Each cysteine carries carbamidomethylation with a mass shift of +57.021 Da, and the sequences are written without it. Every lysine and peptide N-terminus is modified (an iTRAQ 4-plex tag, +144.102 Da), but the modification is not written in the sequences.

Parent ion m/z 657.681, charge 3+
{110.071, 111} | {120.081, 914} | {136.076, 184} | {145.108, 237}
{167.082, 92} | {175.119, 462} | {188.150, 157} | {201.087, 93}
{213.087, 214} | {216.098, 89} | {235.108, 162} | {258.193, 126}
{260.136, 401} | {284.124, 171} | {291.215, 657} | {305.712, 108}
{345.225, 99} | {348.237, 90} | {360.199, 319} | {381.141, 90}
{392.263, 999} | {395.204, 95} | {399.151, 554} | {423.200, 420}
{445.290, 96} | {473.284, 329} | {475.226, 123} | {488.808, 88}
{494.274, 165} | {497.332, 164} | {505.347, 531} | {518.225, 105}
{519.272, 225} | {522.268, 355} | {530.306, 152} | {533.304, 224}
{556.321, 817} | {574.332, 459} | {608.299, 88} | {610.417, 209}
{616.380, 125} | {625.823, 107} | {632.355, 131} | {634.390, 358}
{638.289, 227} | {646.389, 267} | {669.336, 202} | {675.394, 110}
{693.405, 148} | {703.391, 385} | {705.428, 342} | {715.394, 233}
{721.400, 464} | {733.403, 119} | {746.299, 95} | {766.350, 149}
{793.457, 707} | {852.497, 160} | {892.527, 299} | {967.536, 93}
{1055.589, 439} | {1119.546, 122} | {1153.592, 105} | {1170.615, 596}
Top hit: LSQTFPN[+0.9840]ADFAEITK (prob. 0.95)
Modifications: deamidation on N7 | Elemental formula: C84[13C]6H139N19[15N]2O28 | Calculated mass: 1970.0240 Da | Explained intensity: 51% | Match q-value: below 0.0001 | Source protein: Albumin (Alb, P07724) | Taxon: Mus musculus | Order taken from the database: N7-D9
Fragment annotation: 291.215 y1 | 392.263 y2 | 505.347 y3 | 634.390 y4 | 705.428 y5 | 852.497 y6 | 1153.592 y9 | 625.823 y10++ | 258.193 b1 | 345.225 b2 | 473.284 b3 | 574.332 b4 | 721.400 b5 | 1119.546 b9 | 616.380 y4-H2O | 556.321 b4-H2O | 703.391 b5-H2O | 445.290 a3 | 693.405 a5 | 201.087 int(AE) | 213.087 int(PN[+0.9840]) | 216.098 int(SQ) | 284.124 int(PN[+0.9840]A) | 399.151 int(PN[+0.9840]AD) | 120.081 imm(F) | 145.108 tag ion

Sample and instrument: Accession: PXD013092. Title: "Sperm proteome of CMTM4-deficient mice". In terms of species, the sample is from Mus musculus. Conditions of this sample: material: sperm; itraq mix: Cmtm4 knockout and wild type. Digestion was done with trypsin. Instrument used: Q Exactive.